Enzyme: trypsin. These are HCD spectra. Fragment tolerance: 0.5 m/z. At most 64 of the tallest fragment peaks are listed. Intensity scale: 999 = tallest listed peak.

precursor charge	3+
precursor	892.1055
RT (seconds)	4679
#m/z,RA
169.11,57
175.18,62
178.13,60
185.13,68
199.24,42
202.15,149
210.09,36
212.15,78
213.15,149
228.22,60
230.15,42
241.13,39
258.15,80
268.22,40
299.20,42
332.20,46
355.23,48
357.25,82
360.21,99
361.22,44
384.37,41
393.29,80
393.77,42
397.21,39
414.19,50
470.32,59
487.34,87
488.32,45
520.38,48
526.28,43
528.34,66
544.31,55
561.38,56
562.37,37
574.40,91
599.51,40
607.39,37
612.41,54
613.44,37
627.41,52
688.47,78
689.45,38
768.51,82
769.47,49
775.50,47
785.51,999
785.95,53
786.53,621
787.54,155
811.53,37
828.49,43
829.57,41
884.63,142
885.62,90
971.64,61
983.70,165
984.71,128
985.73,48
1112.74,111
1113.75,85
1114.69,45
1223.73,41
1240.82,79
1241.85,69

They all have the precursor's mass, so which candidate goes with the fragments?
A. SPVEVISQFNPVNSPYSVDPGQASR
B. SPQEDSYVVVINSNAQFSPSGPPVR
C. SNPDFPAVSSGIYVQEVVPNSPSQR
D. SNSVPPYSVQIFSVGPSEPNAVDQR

The answer is C, SNPDFPAVSSGIYVQEVVPNSPSQR. How many b and y ions does each candidate match? 5 for A, 6 for B, 15 for C and 4 for D.

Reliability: 0.99
Fragment assignments: [(175.18, "y1"), (185.13, "b2-NH3"), (202.15, "b2"), (299.20, "b3"), (397.21, "b4-NH3"), (414.19, "b4"), (470.32, "y4-NH3"), (487.34, "y4"), (544.31, "b5-NH3"), (561.38, "b5"), (574.40, "y5"), (688.47, "y6"), (689.45, "y6 13C"), (768.51, "y7-NH3"), (769.47, "y7-NH3 13C"), (785.51, "y7"), (811.53, "b8-NH3"), (828.49, "b8"), (884.63, "y8"), (885.62, "y8 13C"), (983.70, "y9"), (984.71, "y9 13C"), (1112.74, "y10"), (1113.75, "y10 13C"), (1223.73, "y11-NH3"), (1240.82, "y11")]